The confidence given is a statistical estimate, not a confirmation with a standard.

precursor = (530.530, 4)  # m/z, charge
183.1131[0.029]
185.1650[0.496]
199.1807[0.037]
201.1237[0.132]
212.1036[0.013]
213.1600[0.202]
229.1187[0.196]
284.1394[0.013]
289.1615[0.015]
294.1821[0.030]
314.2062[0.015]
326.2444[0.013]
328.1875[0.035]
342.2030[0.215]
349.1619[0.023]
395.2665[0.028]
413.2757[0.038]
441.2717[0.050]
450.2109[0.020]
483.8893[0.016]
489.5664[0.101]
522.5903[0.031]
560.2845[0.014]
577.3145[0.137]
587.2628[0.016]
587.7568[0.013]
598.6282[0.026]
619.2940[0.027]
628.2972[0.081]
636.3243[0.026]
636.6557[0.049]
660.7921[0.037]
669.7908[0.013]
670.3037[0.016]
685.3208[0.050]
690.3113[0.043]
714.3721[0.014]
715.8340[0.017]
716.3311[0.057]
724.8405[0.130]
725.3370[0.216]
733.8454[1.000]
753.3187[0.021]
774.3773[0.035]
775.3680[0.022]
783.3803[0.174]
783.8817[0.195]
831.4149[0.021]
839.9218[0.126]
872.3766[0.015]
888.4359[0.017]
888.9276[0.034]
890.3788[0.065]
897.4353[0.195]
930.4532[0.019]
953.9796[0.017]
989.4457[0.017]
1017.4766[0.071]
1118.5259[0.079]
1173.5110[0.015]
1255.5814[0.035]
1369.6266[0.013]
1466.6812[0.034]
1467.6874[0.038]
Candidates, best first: {"VILDLVPNHTSSEHPWFK": 0.99}
Elemental formula: C99H147N25O27 | Monoisotopic mass: 2118.0898 Da | Cleavages seen: 13 of 17 | From protein: Trehalose-6-phosphate hydrolase (treA, A0A0D8FQG3) | Species: Ferrimicrobium acidiphilum | Neutral mass: 2118.091 Da
What each peak is:
183.1131[0.029] [?]
185.1650[0.496] [a2+]
199.1807[0.037] [?]
201.1237[0.132] [LD-CO internal]
212.1036[0.013] [PN internal]
213.1600[0.202] [b2+]
229.1187[0.196] [LD internal]
284.1394[0.013] [PW internal]
289.1615[0.015] [y4++]
294.1821[0.030] [y2+]
314.2062[0.015] [?]
326.2444[0.013] [b3+]
328.1875[0.035] [DLV internal]
342.2030[0.215] [ILD internal]
349.1619[0.023] [PNH internal]
395.2665[0.028] [?]
413.2757[0.038] [a4+]
441.2717[0.050] [b4+]
450.2109[0.020] [PNHT internal]
483.8893[0.016] [?]
489.5664[0.101] [y12+++]
522.5903[0.031] [y13+++]
560.2845[0.014] [y14+++]
577.3145[0.137] [y4+]
587.2628[0.016] [?]
587.7568[0.013] [?]
598.6282[0.026] [y15+++]
619.2940[0.027] [y10-H2O++]
628.2972[0.081] [y10++]
636.3243[0.026] [y16+++]
636.6557[0.049] [y16+++ isotope]
660.7921[0.037] [?]
669.7908[0.013] [?]
670.3037[0.016] [?]
685.3208[0.050] [y11++]
690.3113[0.043] [?]
714.3721[0.014] [y5+]
715.8340[0.017] [?]
716.3311[0.057] [?]
724.8405[0.130] [y12-H2O++]
725.3370[0.216] [y12-NH3++]
733.8454[1.000] [y12++]
753.3187[0.021] [?]
774.3773[0.035] [y13-H2O++]
775.3680[0.022] [?]
783.3803[0.174] [y13++]
783.8817[0.195] [y13++ isotope]
831.4149[0.021] [y14-NH3++]
839.9218[0.126] [y14++]
872.3766[0.015] [?]
888.4359[0.017] [y15-H2O++]
888.9276[0.034] [y15-NH3++]
890.3788[0.065] [?]
897.4353[0.195] [y15++]
930.4532[0.019] [y7+]
953.9796[0.017] [y16++]
989.4457[0.017] [?]
1017.4766[0.071] [y8+]
1118.5259[0.079] [y9+]
1173.5110[0.015] [?]
1255.5814[0.035] [y10+]
1369.6266[0.013] [y11+]
1466.6812[0.034] [y12+]
1467.6874[0.038] [y12+ isotope]

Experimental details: Species of origin: Ferrimicrobium acidiphilum DSM 19497. Experimental condition: strain: DSM 19497; material: cells. Protease for the digest: trypsin. Precursors were fragmented using HCD; instrument: Orbitrap Fusion.